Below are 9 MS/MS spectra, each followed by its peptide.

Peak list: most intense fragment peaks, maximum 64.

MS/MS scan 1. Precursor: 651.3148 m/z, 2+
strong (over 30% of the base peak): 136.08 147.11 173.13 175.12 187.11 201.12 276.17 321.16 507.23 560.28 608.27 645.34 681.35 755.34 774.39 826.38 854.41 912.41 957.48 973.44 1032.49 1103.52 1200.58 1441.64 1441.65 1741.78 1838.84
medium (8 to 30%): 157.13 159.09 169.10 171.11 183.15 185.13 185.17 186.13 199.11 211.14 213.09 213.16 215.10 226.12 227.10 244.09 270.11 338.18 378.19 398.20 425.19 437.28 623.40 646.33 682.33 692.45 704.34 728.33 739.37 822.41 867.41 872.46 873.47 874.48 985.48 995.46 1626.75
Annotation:
ion	m/z
y11	1200.58
y6	645.34
y1	147.11
y9	1032.49
y10	1103.52
y8 isotope	873.47
immonium W	159.09
y8	872.46
a2	171.11
b2	199.11
Likeliest peptide: TPAC(+57.02)NLPAWGSK [confident, 99%]
Elemental formula: C57H88N16O17S
Calculated monoisotopic mass: 1300.6234 Da
Precursor error: -6.4 ppm
Measured neutral mass: 1300.615 Da

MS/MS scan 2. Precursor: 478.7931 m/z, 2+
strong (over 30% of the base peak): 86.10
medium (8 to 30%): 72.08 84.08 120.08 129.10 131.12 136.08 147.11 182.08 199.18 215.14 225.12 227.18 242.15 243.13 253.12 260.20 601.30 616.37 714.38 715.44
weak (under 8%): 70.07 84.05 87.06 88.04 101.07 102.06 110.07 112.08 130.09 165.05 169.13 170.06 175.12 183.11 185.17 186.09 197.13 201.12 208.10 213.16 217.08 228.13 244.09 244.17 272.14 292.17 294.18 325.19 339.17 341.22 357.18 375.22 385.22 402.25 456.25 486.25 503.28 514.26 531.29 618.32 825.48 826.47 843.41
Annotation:
ion	m/z
immonium L/I	86.10
b2	242.15
y6	715.44
y2	260.20
y1-H2O	129.10
y1	147.11
y5	616.37
immonium K-NH3	84.08
b2-NH3	225.12
immonium V	72.08
int. LQD	357.18
y4	503.28
y7-NH3	826.47
y3	375.22
y7-H2O	825.48
y1-NH3	130.09
b3	341.22
int. VLQD	456.25
immonium Q-NH3	84.05
int. QD	244.09
immonium Q	101.07
immonium D	88.04
int. VL	213.16
int. VL-CO	185.17
int. QV	228.13
y4-NH3	486.25
Likeliest peptide: LQVLQDLK [confident, 99%]
Elemental formula: C43H77N11O13
Calculated monoisotopic mass: 955.5702 Da
Precursor error: +1.5 ppm
Measured neutral mass: 955.572 Da

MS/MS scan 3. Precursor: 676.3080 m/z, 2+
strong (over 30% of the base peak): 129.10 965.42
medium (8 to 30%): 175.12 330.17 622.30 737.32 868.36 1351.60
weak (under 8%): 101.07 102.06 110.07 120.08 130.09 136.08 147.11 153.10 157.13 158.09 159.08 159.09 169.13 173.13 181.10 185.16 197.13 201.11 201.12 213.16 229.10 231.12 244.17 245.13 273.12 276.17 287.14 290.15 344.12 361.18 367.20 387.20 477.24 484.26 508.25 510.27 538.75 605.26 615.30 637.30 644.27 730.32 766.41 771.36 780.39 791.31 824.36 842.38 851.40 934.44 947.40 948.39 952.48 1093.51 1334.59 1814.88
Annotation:
ion	m/z
y8	965.42
y1	175.12
y5	622.30
y6	737.32
y7	868.36
y9	1093.51
immonium F	120.08
y4	508.25
b4	484.26
a2	231.12
y3	361.18
int. PM-CO	201.11
y2	290.15
immonium Q	101.07
b5	615.30
y8-NH3	948.39
y5-NH3	605.26
int. FK	276.17
b3	387.20
y1-NH3	158.09
b6	730.32
y9-NH3++	538.75
y2-NH3	273.12
y8-H2O	947.40
int. PM	229.10
Likeliest peptide: (-17.03)-QFKPMDNFADR [confident, 99%]
Elemental formula: C60H86N16O18S
Calculated monoisotopic mass: 1350.6027 Da
Precursor error: -0.9 ppm
Measured neutral mass: 1350.601 Da

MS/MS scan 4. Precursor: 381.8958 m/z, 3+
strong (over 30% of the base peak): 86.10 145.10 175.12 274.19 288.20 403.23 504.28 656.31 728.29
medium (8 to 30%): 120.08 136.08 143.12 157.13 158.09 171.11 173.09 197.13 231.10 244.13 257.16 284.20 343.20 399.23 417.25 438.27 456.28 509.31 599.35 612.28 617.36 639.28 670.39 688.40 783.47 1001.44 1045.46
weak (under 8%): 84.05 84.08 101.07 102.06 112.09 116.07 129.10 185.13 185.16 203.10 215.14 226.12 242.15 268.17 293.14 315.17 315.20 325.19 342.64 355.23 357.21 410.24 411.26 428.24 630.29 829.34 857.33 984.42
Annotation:
ion	m/z
immonium L/I	86.10
y4	504.28
y2	274.19
y1	175.12
a2	145.10
y3	403.23
b3	244.13
b2	173.09
int. AV-CO	143.12
y6-H2O	670.39
y5	617.36
b4	343.20
int. AV	171.11
y1-NH3	158.09
y7-H2O	783.47
y2-NH3	257.16
int. LA-CO	157.13
y6	688.40
b5-H2O	438.27
y5-H2O	599.35
int. AVL	284.20
int. TE	231.10
b5	456.28
b6-H2O	509.31
int. LT-H2O	197.13
int. AAV	242.15
b3-H2O	226.12
b4-H2O	325.19
immonium E-H2O	84.05
int. LT	215.14
int. TE-CO	203.10
int. AAVL	355.23
immonium E	102.06
int. LA	185.13
immonium R-NH3	112.09
Likeliest peptide: TAAVLALTEVR [confident, 99%]
Elemental formula: C50H90N14O16
Calculated monoisotopic mass: 1142.6659 Da
Precursor error: -0.3 ppm
Measured neutral mass: 1142.666 Da

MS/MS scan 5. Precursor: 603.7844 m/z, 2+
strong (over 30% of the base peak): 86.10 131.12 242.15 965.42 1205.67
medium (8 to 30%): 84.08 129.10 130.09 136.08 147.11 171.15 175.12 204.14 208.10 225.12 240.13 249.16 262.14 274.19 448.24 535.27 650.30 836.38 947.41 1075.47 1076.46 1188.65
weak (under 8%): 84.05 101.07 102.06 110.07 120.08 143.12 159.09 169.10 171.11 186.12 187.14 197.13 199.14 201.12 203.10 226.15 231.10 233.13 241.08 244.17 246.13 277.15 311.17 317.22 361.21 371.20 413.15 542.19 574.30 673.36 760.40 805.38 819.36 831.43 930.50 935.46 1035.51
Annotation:
ion	m/z
immonium L/I	86.10
y8	965.42
b2	242.15
y5	535.27
y7	836.38
y1-H2O	129.10
y9-H2O	1075.47
b2-NH3	225.12
y1	147.11
y6	650.30
y2	262.14
y9-NH3	1076.46
y8-H2O	947.41
immonium K-NH3	84.08
y1-NH3	130.09
y4	448.24
immonium W	159.09
b3	371.20
y3	361.21
y7-NH3	819.36
immonium E-H2O	84.05
immonium E	102.06
immonium Q	101.07
Likeliest peptide: LQEWDSSVDK [confident, 99%]
Elemental formula: C52H79N13O20
Calculated monoisotopic mass: 1205.5564 Da
Precursor error: -1.8 ppm
Measured neutral mass: 1205.554 Da

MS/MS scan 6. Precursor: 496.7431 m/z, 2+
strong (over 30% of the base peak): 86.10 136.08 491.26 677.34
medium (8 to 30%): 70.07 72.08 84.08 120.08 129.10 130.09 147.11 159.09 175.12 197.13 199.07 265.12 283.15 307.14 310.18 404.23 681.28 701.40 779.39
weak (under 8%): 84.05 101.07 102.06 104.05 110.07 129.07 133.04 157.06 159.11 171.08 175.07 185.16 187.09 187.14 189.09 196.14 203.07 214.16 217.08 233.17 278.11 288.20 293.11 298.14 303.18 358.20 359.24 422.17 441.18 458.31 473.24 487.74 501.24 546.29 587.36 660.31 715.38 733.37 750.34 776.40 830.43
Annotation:
ion	m/z
y5	491.26
y6	677.34
immonium V	72.08
immonium W	159.09
y1	175.12
b2-H2O	199.07
y4	404.23
b3-H2O	298.14
immonium E-H2O	84.05
b2	217.08
a1	102.06
y3	303.18
y6-NH3	660.31
a2	189.09
parent-H2O++	487.74
Likeliest peptide: ESVWSTAGR [confident, 99%]
Elemental formula: C42H65N13O15
Calculated monoisotopic mass: 991.4723 Da
Precursor error: -0.7 ppm
Measured neutral mass: 991.472 Da

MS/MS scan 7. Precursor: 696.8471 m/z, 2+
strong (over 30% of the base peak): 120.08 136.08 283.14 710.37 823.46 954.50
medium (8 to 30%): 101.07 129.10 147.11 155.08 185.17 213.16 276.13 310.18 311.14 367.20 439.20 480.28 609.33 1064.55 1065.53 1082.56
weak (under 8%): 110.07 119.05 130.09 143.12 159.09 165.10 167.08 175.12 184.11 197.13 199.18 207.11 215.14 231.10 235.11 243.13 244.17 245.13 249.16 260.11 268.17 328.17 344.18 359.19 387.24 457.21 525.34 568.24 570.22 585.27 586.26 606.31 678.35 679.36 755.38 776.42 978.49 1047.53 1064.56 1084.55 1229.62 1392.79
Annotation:
ion	m/z
a2	283.14
immonium Y	136.08
immonium F	120.08
y8	954.50
y7	823.46
y6	710.37
y3	367.20
immonium Q	101.07
y9-H2O	1064.55
b3	439.20
y4	480.28
y9-NH3	1065.53
y9	1082.56
b2	311.14
int. FQ	276.13
y1	147.11
y1-H2O	129.10
y5	609.33
y2	310.18
y1-NH3	130.09
int. LT	215.14
y10	1229.62
y10-H2O++	606.31
int. TE	231.10
int. LTE	344.18
int. QM	260.11
int. LT-H2O	197.13
int. EL	243.13
int. ML	245.13
Likeliest peptide: YFQMLTELGYK [confident, 99%]
Elemental formula: C66H97N13O18S
Calculated monoisotopic mass: 1391.6795 Da
Precursor error: +0.1 ppm
Measured neutral mass: 1391.680 Da

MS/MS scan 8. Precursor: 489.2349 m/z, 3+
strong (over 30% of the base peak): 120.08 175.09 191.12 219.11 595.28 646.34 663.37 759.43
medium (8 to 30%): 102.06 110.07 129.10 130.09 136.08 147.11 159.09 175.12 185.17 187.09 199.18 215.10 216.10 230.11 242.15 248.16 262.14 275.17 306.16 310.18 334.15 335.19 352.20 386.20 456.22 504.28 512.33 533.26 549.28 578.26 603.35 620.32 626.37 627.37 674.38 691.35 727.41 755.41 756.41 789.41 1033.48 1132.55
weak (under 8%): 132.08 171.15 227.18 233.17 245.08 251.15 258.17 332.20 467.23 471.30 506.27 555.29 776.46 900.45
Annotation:
ion	m/z
immonium F	120.08
y9	1033.48
y1-H2O	129.10
a2	306.16
y1	147.11
y4	504.28
immonium W	159.09
y1-NH3	130.09
y10	1132.55
b2	334.15
y2	262.14
y7	789.41
y6	674.38
y5	603.35
y7-H2O++	386.20
immonium E	102.06
y8-H2O	900.45
Likeliest peptide: FWVDEDAVNKDK [confident, 99%]
Elemental formula: C66H96N16O22
Calculated monoisotopic mass: 1464.6885 Da
Precursor error: -3.8 ppm
Measured neutral mass: 1464.683 Da

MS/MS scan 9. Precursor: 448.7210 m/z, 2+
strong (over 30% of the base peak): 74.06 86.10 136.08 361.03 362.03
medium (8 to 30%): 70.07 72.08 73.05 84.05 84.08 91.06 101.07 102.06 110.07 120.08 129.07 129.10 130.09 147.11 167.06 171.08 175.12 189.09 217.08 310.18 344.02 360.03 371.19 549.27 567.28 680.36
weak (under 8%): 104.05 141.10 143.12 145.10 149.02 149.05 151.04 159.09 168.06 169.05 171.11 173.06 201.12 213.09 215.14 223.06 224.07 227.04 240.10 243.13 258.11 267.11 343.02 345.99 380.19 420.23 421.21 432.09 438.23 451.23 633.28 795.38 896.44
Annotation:
ion	m/z
immonium L/I	86.10
immonium Y	136.08
a1	74.06
y1-H2O	129.10
b2	217.08
a2	189.09
y1	147.11
y5	680.36
immonium K-NH3	84.08
immonium E-H2O	84.05
y2	310.18
y4	567.28
immonium Q	101.07
y4-H2O	549.27
y1-NH3	130.09
immonium E	102.06
int. IEQ	371.19
y3-NH3	421.21
y6	795.38
y3	438.23
y3-H2O	420.23
parent	896.44
Likeliest peptide: TDIEQYK [confident, 99%]
Elemental formula: C39H61N9O15
Calculated monoisotopic mass: 895.4287 Da
Precursor error: -1.4 ppm
Measured neutral mass: 895.427 Da

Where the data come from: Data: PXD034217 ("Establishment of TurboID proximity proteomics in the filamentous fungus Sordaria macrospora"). Sample organism: Sordaria macrospora. Proteolysis was carried out with trypsin. The instrument in this experiment was Q Exactive HF. These are deconvoluted peaks, so an ion of higher charge, the precursor included, can appear at its 1+ m/z.